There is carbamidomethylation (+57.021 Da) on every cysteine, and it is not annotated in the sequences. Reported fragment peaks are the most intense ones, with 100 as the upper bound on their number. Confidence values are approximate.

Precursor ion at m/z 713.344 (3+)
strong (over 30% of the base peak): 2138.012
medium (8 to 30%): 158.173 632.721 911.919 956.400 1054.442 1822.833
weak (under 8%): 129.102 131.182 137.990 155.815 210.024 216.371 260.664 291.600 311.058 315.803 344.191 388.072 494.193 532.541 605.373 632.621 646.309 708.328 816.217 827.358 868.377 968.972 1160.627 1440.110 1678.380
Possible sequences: {"TTIHQLTMQKEEDTSGYR": "about even"}
Measured neutral mass: 2137.010 Da
Ion assignments:
y7 827.358
y15^2+ 911.919
y8 956.400
y15 1822.833
prec 2138.012

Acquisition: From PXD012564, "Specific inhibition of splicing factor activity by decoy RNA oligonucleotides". Sample organism: Homo sapiens. Conditions of this sample: strain: HEK293; material: nuclear extract; extract: biotinylated RNA oligonucleotide pull-down. enzyme=trypsin. MS instrument: Q Exactive. Processing: isotope clusters collapsed and converted to charge 1; other peaks left as measured.